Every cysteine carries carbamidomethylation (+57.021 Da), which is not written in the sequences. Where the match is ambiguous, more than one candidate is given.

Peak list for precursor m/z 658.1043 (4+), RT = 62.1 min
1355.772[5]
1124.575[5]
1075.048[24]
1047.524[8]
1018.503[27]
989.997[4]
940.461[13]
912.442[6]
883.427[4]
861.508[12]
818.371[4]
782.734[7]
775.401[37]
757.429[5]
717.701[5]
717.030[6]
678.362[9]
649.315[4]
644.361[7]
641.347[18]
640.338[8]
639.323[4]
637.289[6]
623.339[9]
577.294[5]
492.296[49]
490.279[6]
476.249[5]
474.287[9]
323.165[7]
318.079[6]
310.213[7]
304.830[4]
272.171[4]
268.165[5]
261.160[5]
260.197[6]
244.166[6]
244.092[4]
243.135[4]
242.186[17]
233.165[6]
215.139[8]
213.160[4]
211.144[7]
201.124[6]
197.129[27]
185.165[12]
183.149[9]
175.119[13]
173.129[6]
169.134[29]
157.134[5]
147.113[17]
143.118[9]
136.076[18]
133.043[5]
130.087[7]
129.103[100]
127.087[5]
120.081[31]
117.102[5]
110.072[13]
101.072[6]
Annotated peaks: 175.119 (y1), 644.361 (y5), 757.429 (y6), 775.401 (y13^2+), 883.427 (y15^2+), 940.461 (y16^2+), 989.997 (y17^2+), 1018.503 (y18^2+), 1075.048 (y19^2+), 717.030 (y19^3+), 1124.575 (y20^2+), 268.165 (b2-17), 474.287 (b9-18^2+), 129.103 (a1), 310.213 (internal-PVI), 110.072 (imm(H)), 133.043 (imm(C(cam)))
Top candidate: [Carbamyl]-LKPVIGVNTDPERSEGHLCLPVR
Chance of being right: 0.90
PTMs: carbamylation on the N-terminus | Molecular formula: C113H189N35O35S | Monoisotopic mass: 2628.3806 Da | Matched intensity: 39% | Backbone bonds with an ion: 10 of 22 | Protein: NAD kinase 2, mitochondrial (NADK2, Q4G0N4) | Species: Homo sapiens | Observed mass: 2628.388 Da | Order taken from the database: L1-P3, T9-D10, P11-H17, C19-V22

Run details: Species of origin: Homo sapiens. Sample details: material: liver tissue; method: LC-MS/MS, Q Exactive HF. Cleavage enzyme: trypsin. How were the ions fragmented? By HCD.